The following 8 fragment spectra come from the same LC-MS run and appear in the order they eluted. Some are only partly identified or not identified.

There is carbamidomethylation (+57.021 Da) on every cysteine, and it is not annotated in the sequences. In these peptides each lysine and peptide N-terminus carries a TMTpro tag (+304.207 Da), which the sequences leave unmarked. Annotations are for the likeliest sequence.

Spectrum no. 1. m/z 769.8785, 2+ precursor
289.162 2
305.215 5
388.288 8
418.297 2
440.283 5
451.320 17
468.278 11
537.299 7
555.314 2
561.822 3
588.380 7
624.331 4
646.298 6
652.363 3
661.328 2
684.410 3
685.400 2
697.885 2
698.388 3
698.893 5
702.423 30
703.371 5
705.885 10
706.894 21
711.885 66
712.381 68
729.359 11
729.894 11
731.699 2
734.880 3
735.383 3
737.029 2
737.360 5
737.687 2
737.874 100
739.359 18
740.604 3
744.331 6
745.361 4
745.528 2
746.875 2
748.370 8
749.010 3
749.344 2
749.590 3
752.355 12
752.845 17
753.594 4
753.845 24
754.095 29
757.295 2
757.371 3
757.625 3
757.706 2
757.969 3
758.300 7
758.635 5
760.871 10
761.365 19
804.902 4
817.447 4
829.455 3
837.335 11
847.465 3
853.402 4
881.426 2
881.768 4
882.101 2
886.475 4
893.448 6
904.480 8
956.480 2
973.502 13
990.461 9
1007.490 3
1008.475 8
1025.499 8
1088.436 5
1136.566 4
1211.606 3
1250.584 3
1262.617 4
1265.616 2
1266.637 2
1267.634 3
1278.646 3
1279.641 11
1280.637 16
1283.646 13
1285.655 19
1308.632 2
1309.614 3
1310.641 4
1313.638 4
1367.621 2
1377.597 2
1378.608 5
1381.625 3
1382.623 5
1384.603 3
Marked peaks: y1 (451.320); y2 (588.380); y3 (702.423); y4 (817.447); y5 (904.480); b1 (468.278); b4 (837.335); b6 (1088.436); y3-18 (684.410); y3-17 (685.400); y5-18 (886.475); y6-98 (973.502); b2-98 (537.299); b3-98 (624.331); b4-98 (739.359); b5-98 (853.402); b6-98 (990.461); a1 (440.283); precursor-18^2+ (760.871); precursor-17^2+ (761.365); intact tag (305.215)
Proposed sequence: YS(ph)SDNHK
ID confidence: fairly confident
Runners-up: YSS(ph)DNHK, doubtful
Same sequence; the site is what is uncertain.
Modifications: phosphorylation on S2 | Calculated mass: 1537.7423 Da | Precursor mass error: +0.1 ppm | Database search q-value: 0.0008 | Stretches of unproven order: none

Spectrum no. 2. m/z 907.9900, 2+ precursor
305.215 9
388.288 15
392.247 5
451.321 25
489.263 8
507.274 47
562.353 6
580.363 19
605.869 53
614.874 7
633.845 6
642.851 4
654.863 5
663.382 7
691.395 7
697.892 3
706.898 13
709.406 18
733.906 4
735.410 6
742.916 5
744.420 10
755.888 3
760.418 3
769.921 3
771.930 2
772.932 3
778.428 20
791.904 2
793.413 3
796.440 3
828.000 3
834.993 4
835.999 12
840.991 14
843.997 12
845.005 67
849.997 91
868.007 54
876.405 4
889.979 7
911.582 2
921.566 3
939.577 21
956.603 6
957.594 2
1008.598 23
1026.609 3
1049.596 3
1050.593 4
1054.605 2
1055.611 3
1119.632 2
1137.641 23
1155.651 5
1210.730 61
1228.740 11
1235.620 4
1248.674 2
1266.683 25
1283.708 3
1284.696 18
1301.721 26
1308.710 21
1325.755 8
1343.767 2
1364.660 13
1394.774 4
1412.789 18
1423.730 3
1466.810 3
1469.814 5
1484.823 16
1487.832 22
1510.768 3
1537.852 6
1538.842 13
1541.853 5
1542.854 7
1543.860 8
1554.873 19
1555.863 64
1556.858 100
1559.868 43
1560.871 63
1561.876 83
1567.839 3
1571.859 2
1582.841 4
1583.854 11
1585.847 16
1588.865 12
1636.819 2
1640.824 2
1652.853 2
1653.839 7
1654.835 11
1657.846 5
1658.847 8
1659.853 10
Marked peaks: y1 (451.321); y2 (580.363); y3 (709.406); y4 (876.405); y5 (1308.710); y5^2+ (654.863); y6 (1423.730); b1 (392.247); b2 (507.274); b3 (939.577); b5 (1235.620); b6 (1364.660); y2-18 (562.353); y3-18 (691.395); y4-98 (778.428); y5-98 (1210.730); y5-98^2+ (605.869); y6-98 (1325.755); y6-98^2+ (663.382); b2-18 (489.263); b3-18 (921.566); b4-98 (1008.598); b5-98 (1137.641); b6-98 (1266.683); b6-98^2+ (633.845); a3 (911.582); intact tag (305.215)
Proposed sequence: SDKS(ph)EEK
ID confidence: confident
Runners-up: none
Modifications: phosphorylation on S4 | Calculated mass: 1813.9644 Da | Precursor mass error: +0.6 ppm | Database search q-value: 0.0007 | Stretches of unproven order: none

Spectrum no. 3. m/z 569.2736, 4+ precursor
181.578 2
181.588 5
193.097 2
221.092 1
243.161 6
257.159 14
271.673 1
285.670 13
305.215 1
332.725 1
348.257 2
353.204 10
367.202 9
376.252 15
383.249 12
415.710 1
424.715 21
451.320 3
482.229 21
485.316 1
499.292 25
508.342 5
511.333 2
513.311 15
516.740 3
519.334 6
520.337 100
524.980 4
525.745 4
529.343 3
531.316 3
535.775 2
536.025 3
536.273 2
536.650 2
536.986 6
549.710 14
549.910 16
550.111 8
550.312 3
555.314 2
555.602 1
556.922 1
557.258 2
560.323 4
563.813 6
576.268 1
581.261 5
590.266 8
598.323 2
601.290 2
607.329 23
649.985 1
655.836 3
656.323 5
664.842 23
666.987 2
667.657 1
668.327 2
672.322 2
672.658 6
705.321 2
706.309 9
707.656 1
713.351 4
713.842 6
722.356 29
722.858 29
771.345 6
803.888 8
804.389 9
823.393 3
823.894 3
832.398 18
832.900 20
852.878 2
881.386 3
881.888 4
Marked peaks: y1 (451.320); y2 (508.342); y3^2+ (332.725); y4^2+ (383.249); y8^2+ (656.323); y10^2+ (771.345); y11^2+ (852.878); y12^2+ (881.386); b1 (376.252); b2 (513.311); b2^2+ (257.159); b3^2+ (285.670); b4^2+ (367.202); b5^2+ (424.715); b6^2+ (482.229); b7^2+ (525.745); b8^2+ (590.266); y6-98^2+ (499.292); y7-98^2+ (563.813); y8-98^2+ (607.329); y9-98^2+ (664.842); y9-17^2+ (705.321); y10-98^2+ (722.356); y11-98^2+ (803.888); y12-98^2+ (832.398); b5-18^2+ (415.710); b7-18^2+ (516.740); b8-18^2+ (581.261); b10-98^2+ (706.309); a1 (348.257); a2 (485.316); int. GY-28 (193.097); int. GY (221.092); intact tag (305.215); y10-98^2+ isotope (722.858); y11-98^2+ isotope (804.389); y12-98^2+ isotope (832.900); y12^2+ isotope (881.888)
Proposed sequence: AHGYDDSEYS(ph)TRGK
ID confidence: fairly confident
Runners-up: AHGYDDSEYST(ph)RGK, doubtful
Same sequence; the site is what is uncertain.
Modifications: phosphorylation on S10 | Calculated mass: 2273.0611 Da | Precursor mass error: +1.8 ppm | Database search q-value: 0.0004 | Stretches of unproven order: Y9-S10

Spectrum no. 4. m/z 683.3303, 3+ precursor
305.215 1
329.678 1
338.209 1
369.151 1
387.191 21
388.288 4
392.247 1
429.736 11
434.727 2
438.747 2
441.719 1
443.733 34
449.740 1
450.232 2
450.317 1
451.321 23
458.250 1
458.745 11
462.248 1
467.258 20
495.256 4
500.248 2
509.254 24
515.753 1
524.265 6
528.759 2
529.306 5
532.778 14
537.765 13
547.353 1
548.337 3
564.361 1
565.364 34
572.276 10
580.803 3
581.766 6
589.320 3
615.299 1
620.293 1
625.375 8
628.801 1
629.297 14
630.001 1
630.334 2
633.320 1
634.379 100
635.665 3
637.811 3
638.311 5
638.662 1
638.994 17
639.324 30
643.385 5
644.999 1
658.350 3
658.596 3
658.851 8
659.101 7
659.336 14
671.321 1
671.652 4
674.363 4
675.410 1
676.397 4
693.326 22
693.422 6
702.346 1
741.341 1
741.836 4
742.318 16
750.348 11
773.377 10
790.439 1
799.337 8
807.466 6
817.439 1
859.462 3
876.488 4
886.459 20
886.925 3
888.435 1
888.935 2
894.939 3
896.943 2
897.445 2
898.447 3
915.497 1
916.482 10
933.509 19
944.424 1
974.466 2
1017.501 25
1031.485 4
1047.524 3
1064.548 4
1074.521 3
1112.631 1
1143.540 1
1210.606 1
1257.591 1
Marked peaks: y1 (451.321); y2 (565.364); y3 (693.422); y4 (807.466); y5 (974.466); y6 (1031.485); y7^2+ (581.766); y8^2+ (638.311); b1 (392.247); b2 (529.306); b3 (658.350); b3^2+ (329.678); b4 (773.377); b4^2+ (387.191); b5 (886.459); b5^2+ (443.733); b6 (1017.501); b6^2+ (509.254); b7 (1074.521); b7^2+ (537.765); b10^2+ (742.318); b11^2+ (799.337); y2-18 (547.353); y2-17 (548.337); y3-18 (675.410); y3-17 (676.397); y4-17 (790.439); y5-98 (876.488); y5-98^2+ (438.747); y6-98 (933.509); y6-98^2+ (467.258); y7-98 (1064.548); y7-98^2+ (532.778); y8-98^2+ (589.320); b5-18^2+ (434.727); b6-18^2+ (500.248); b7-18^2+ (528.759); b8-98 (1143.540); b8-98^2+ (572.276); b9-98 (1257.591); b9-98^2+ (629.297); b10-98^2+ (693.326); b11-98^2+ (750.348); intact tag (305.215)
Proposed sequence: SHEDIMGS(ph)NQNK
ID confidence: confident
Runners-up: none
Modifications: phosphorylation on S8 | Calculated mass: 2046.9691 Da | Precursor mass error: -0.0 ppm | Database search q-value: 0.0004 | Stretches of unproven order: none

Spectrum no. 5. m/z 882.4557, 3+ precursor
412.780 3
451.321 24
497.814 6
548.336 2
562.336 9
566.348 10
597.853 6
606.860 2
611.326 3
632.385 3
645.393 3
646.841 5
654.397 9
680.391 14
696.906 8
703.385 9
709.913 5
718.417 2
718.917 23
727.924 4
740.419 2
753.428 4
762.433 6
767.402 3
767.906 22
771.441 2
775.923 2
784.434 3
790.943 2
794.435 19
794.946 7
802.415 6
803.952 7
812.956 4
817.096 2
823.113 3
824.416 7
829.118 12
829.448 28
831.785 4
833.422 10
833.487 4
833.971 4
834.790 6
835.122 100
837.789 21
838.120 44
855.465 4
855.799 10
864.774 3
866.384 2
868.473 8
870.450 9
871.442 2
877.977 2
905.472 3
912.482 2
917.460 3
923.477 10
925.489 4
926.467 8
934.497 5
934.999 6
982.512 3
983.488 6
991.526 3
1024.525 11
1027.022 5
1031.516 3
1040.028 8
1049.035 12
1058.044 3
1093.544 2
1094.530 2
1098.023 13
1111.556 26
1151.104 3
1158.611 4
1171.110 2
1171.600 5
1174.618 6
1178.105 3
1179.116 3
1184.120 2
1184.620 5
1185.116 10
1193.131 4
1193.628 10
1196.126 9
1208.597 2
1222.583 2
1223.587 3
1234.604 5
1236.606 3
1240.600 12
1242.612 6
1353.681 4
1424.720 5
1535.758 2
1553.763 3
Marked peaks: y1 (451.321); y2 (566.348); y3 (680.391); y4 (794.435); y5 (923.477); y6 (1024.525); y7 (1111.556); y8 (1240.600); y9 (1353.681); y10 (1424.720); y11 (1553.763); b2^2+ (412.780); b5^2+ (611.326); b6^2+ (646.841); b7^2+ (703.385); b8^2+ (767.906); b11^2+ (926.467); b12^2+ (983.488); b14^2+ (1098.023); y2-18 (548.336); y5-18 (905.472); y7-18 (1093.544); y7-17 (1094.530); y8-18 (1222.583); y11-18 (1535.758); b4-98^2+ (497.814); b5-98^2+ (562.336); b6-98^2+ (597.853); b7-98^2+ (654.397); b8-98^2+ (718.917); b9-98^2+ (762.433); b9-18^2+ (802.415); b10-98^2+ (812.956); b11-18^2+ (917.460); b12-98^2+ (934.497); b13-98^2+ (991.526); b14-98^2+ (1049.035); b12-98^2+ isotope (934.999); y8-18 isotope (1223.587)
Proposed sequence: SKTS(ph)EALESTENNDK
ID confidence: tentative
Runners-up: S(ph)KTSEALESTENNDK, doubtful; SKT(ph)SEALESTENNDK, doubtful
Same sequence; the site is what is uncertain.

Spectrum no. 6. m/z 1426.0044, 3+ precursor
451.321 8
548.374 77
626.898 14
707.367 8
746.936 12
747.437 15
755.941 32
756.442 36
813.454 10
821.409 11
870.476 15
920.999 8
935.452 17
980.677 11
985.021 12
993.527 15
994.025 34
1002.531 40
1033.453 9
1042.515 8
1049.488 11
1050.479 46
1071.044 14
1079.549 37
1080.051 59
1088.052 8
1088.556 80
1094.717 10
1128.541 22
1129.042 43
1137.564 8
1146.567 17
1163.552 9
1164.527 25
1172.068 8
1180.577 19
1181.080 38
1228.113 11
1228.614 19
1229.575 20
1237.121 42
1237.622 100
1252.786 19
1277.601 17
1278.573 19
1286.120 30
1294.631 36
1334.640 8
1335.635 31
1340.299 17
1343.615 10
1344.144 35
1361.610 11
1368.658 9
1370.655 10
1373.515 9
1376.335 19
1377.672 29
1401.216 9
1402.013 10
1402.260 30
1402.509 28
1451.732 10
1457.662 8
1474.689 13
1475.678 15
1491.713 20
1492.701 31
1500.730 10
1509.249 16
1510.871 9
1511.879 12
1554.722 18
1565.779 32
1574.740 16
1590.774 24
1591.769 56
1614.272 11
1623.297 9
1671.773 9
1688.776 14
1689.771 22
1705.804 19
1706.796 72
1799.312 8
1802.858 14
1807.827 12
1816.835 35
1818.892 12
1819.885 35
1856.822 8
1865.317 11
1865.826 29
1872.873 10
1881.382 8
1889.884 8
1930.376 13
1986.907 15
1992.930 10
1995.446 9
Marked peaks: y1 (451.321); y2 (548.374); y3 (980.677); y4 (1094.717); y6 (1252.786); y6^2+ (626.898); y8 (1510.871); y8^2+ (755.941); y9^2+ (813.454); y10^2+ (870.476); y12^2+ (1042.515); y14^2+ (1128.541); y16^2+ (1229.575); y17^2+ (1286.120); y18^2+ (1343.615); y23^2+ (1614.272); b4 (707.367); b5 (821.409); b6 (935.452); b7 (1049.488); b11 (1491.713); b12 (1590.774); b13 (1705.804); b14 (1818.892); y8-18^2+ (746.936); y12-98^2+ (993.527); y14-98^2+ (1079.549); y16-98^2+ (1180.577); y17-98^2+ (1237.121); y18-98^2+ (1294.631); b10-17 (1361.610); b11-17 (1474.689); b13-17 (1688.776); y8-18^2+ isotope (747.437); y8^2+ isotope (756.442); y12-98^2+ isotope (994.025); y14-98^2+ isotope (1080.051); y14^2+ isotope (1129.042); y16-98^2+ isotope (1181.080); y17-98^2+ isotope (1237.622); y8 isotope (1511.879); b13-17 isotope (1689.771)
Proposed sequence: NSSNNNNNNTIVDISDGDYT(ph)NDEEGTNKPK
ID confidence: leaning
Runners-up: NSSNNNNNNTIVDIS(ph)DGDYTNDEEGTNKPK, doubtful
Same sequence; the site is what is uncertain.

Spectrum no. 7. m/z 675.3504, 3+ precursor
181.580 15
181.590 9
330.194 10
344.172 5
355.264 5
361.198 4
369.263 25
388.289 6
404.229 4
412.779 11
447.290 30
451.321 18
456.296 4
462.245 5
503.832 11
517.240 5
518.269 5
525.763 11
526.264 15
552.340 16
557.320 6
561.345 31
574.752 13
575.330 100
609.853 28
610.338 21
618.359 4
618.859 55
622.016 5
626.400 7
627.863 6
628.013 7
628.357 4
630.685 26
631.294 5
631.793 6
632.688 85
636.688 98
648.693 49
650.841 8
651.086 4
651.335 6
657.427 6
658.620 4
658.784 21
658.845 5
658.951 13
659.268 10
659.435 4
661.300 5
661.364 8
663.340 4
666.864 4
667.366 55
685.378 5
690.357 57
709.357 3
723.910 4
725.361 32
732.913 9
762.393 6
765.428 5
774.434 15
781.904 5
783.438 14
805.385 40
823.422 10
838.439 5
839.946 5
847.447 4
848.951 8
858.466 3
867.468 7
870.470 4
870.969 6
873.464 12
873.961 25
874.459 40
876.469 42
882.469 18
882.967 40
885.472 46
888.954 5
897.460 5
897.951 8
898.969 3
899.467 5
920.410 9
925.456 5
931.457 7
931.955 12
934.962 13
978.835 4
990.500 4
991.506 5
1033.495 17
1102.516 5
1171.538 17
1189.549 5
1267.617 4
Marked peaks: y2 (361.198); y3 (462.245); y4 (575.330); y5 (690.357); y6 (805.385); y7 (920.410); y8 (1033.495); b1^2+ (369.263); b2^2+ (412.779); b5^2+ (610.338); b7^2+ (725.361); b8^2+ (781.904); b10^2+ (925.456); y2-17 (344.172); y4-18 (557.320); y9-98 (1102.516); y10-98 (1189.549); b3-98^2+ (447.290); b4-98^2+ (503.832); b5-98^2+ (561.345); b6-98^2+ (618.859); b6-18^2+ (658.845); b8-98^2+ (732.913); b9-98^2+ (783.438); b9-18^2+ (823.422); b10-98^2+ (876.469)
Proposed sequence: KSS(ph)IDDDLTWR
ID confidence: confident
Runners-up: none
Modifications: phosphorylation on S3 | Calculated mass: 2023.0273 Da | Precursor mass error: +1.0 ppm | Stretches of unproven order: none

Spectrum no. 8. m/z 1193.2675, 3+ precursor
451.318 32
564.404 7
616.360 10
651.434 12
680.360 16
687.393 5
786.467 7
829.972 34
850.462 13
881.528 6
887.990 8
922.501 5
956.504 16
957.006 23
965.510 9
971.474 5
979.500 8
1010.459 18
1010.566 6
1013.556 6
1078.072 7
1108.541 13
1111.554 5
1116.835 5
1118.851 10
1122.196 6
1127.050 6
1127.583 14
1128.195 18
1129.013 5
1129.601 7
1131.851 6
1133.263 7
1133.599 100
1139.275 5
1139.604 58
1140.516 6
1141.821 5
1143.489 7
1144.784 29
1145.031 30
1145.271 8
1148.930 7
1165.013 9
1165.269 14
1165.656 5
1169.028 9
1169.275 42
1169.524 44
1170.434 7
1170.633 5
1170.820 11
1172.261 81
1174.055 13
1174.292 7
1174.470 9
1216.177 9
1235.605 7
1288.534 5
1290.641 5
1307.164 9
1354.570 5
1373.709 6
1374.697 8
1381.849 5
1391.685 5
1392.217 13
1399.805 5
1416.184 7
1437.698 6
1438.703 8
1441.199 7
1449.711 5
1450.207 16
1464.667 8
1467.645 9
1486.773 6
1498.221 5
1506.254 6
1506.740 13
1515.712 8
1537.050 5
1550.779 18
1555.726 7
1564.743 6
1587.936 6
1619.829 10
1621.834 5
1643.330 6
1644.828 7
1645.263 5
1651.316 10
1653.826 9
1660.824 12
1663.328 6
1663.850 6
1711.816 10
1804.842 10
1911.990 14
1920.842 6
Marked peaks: y1 (451.318); y2 (564.404); y3 (651.434); y5 (881.528); y6 (1010.566); y7 (1139.604); y8^2+ (786.467); y9^2+ (829.972); y16^2+ (1235.605); y20^2+ (1449.711); b3 (680.360); b5 (850.462); b6 (979.500); b7 (1108.541); b10 (1437.698); b11 (1550.779); b13 (1804.842); y12-98^2+ (965.510); y14-17^2+ (1127.050); y20-17^2+ (1441.199); y21-18^2+ (1498.221); b3-64 (616.360); b4-64 (687.393); b9-18 (1290.641); b10-64 (1373.709); b12-18 (1619.829); b22-17^2+ (1555.726); b10 isotope (1438.703); y20^2+ isotope (1450.207)
Proposed sequence: M(ox)IDAVEESIEISS(ph)DSKEETESIK
ID confidence: tentative
Runners-up: M(ox)IDAVEESIEIS(ph)SDSKEETESIK, tentative
Same sequence; the site is what is uncertain.

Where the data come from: The specimen is from Plasmodium falciparum 3D7. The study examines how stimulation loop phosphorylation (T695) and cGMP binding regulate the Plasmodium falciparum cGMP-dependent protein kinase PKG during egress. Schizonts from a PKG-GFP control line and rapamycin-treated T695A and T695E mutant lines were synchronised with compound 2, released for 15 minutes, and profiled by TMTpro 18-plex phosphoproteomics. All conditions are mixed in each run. Experimental condition: strain: 3D7; material: schizonts; treatment: compound 2 for 2 h then washout for 15 min; extract: phosphopeptides (SMOAC TiO2 and Fe-NTA), high pH reversed-phase fraction; tmt mix: PKG-GFP control, pkg T695A and pkg T695E lines (rapamycin treated), 3 biological x 2 technical replicates; fraction: 4. Proteins were digested with trypsin. Fragmentation by CID; spectra measured on Orbitrap Eclipse.